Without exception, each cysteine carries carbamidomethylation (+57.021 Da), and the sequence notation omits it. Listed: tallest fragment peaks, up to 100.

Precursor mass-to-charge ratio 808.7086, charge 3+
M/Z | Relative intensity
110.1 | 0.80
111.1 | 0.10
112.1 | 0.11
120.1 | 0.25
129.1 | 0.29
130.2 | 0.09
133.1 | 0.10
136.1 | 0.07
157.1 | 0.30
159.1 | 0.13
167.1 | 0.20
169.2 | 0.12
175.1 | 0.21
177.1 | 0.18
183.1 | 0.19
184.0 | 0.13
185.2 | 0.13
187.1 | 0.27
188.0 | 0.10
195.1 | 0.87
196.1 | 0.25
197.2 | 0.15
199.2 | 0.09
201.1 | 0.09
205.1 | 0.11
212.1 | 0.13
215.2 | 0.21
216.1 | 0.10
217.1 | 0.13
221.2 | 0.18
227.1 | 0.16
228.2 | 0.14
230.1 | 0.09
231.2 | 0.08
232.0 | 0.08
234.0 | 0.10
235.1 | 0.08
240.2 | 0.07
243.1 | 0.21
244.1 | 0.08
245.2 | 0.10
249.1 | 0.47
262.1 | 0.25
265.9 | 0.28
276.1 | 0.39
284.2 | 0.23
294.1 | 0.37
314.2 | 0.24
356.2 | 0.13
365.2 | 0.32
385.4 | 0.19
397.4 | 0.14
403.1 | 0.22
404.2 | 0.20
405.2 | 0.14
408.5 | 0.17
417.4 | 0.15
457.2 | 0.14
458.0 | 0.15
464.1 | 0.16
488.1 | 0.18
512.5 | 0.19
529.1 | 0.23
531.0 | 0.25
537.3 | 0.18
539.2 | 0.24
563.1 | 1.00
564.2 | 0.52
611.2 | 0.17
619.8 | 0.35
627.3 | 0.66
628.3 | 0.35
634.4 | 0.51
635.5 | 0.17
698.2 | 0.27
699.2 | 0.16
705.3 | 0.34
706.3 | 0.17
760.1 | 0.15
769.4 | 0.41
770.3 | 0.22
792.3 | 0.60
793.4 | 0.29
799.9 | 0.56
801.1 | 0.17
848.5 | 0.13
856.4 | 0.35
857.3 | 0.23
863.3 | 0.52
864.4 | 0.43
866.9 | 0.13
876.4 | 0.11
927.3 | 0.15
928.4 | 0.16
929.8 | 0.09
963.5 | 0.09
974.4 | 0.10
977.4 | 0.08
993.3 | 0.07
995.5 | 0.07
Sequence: M[Oxidation]TGGGFGGCTVTLLEASAAPHAM[Oxidation]R - secure
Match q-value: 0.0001
Explained peaks: 110.1 (imm H) | 157.1 (y1-H2O) | 175.1 (y1) | 232.0 (b2-NH3) | 249.1 (b2) | 539.2 (a6) | 627.3 (y5) | 698.2 (y6) | 699.2 (y6 isotope) | 769.4 (y7) | 770.3 (y7 isotope) | 792.3 (y15²⁺) | 856.4 (y8) | 857.3 (y8 isotope) | 927.3 (y9)

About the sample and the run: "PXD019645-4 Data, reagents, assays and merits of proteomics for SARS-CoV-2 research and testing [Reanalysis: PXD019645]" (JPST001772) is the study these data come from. Cleaved with trypsin. For these measurements the instrument was Orbitrap Fusion Lumos. Fragment m/z values are accurate only to about 0.5.